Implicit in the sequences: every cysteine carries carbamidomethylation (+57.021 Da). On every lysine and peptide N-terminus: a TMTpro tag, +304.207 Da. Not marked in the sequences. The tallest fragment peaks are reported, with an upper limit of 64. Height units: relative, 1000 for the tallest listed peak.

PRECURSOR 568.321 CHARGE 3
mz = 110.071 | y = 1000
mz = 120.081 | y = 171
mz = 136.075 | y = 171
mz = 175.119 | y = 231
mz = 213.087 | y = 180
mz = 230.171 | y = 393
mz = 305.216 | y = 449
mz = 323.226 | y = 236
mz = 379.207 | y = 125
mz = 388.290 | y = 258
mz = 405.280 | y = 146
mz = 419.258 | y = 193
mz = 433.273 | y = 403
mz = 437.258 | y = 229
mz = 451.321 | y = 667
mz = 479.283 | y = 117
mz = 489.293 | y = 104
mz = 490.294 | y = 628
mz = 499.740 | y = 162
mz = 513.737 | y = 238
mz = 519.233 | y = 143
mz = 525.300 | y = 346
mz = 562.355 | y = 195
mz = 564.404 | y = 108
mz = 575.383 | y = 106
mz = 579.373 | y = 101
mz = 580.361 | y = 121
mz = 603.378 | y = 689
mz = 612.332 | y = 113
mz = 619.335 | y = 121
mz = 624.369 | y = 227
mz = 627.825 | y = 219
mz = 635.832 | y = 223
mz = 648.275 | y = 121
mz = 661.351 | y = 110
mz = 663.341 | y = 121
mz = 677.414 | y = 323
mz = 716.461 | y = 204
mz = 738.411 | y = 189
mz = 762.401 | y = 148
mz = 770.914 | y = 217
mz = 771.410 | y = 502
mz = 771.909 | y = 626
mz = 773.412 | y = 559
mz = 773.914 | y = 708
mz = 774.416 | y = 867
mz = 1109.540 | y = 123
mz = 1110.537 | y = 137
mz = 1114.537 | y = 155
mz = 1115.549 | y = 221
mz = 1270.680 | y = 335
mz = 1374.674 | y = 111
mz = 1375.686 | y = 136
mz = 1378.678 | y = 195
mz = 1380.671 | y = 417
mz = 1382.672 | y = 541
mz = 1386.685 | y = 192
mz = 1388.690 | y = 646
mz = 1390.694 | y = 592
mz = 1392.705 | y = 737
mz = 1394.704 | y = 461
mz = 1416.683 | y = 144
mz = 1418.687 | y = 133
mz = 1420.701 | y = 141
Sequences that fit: {"QPSEEEIIK with a sodium ion in place of a proton (+21.982 Da) (unlocalised)": "40%"}
Measured neutral mass: 1701.941 Da
Fragment annotation:
mz,ion
451.321,y1
305.216,cleaved tag
433.273,b1
1270.680,y8
405.280,a1
479.283,y5 2+
564.404,y2

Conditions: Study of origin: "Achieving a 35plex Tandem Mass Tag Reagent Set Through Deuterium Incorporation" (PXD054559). Sample organism: Homo sapiens. The sample: material: cells. The sample was digested using trypsin. Fragmentation technique: HCD.